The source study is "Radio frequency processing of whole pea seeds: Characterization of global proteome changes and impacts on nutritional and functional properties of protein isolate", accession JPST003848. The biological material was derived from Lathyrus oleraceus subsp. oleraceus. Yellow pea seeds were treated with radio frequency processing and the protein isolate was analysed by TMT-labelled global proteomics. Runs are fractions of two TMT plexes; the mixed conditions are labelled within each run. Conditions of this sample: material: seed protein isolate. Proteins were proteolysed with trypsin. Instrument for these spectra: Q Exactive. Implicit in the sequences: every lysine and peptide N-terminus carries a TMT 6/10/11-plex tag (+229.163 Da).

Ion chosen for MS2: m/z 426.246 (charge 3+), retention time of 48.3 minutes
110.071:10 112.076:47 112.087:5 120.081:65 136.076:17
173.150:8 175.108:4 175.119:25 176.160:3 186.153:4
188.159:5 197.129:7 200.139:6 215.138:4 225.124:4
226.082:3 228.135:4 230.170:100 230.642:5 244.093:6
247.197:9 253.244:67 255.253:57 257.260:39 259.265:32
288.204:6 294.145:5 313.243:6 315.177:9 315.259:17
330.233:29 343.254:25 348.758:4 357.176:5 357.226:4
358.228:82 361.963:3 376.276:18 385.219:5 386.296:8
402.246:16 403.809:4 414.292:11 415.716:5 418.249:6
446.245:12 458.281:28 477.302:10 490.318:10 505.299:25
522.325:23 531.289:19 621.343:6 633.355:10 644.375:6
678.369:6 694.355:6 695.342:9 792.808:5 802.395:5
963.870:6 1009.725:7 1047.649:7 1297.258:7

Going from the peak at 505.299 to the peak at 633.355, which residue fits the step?
It works out to 128.056, which fits glutamine (Q) (residue mass 128.059).

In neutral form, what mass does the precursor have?
1275.716 Da [(m/z − 1.00728) × 3].

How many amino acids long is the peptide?
Residue count: 8.

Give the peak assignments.
y1 +R at 175.12; y2 +L at 288.20; y3 +N at 402.25; y4 +E at 531.29; y5 +L at 644.38; b1 +Q at 358.23; b2 +F at 505.30; b3 +Q at 633.36; y3-NH3 at 385.22; a1 at 330.23; a2 at 477.30; internal-LEN at 357.18; Imm-R-NH3 at 112.09; Imm-F at 120.08; tag ion at 230.17

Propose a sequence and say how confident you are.
  QFQLENLR [secure, 99%]

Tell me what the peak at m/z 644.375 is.
At m/z 644.375: y5, corresponding to the last 5 residues (LENLR), charge 1+.

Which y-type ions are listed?
y1, y2, y3, y4 and y5.

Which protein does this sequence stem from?
serine--tRNA ligase (KIW84_064047, A0A9D5AAJ3, Pisum sativum), residues 46 to 53.

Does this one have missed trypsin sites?
No, none.